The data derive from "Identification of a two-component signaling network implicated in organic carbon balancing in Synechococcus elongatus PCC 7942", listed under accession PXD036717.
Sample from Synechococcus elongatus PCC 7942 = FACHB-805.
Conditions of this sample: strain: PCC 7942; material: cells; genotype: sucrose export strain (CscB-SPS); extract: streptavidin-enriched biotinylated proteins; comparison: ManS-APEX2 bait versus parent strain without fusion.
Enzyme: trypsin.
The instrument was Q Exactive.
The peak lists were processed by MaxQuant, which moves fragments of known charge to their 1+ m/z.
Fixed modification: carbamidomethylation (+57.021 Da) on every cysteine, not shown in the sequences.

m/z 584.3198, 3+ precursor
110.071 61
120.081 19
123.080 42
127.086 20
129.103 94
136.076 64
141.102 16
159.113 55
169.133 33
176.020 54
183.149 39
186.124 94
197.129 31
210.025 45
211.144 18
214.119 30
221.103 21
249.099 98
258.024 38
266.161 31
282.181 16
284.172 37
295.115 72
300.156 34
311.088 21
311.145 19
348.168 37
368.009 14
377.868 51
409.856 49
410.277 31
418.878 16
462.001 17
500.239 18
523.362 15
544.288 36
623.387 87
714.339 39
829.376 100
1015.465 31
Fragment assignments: immonium H 110.071 | y1-H2O 129.103 | a2 186.124 | b2 214.119 | y2-H2O 266.161 | internal PIA 282.181 | y2 284.172 | y5^2 300.156 | internal KPIA 410.277 | y4 500.239 | b6 623.387 | y6 714.339 | y7 829.376 | y9 1015.465
Interpretation: NVKPIALSVDDVESHK (prob. 90%)
Modifications: none
Calculated mass: 1749.9261 Da
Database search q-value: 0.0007
Observed mass: 1749.938 Da
Residues the ladder does not order: N1-V2, K3-A6, S8-V9, E13-S14, H15-K16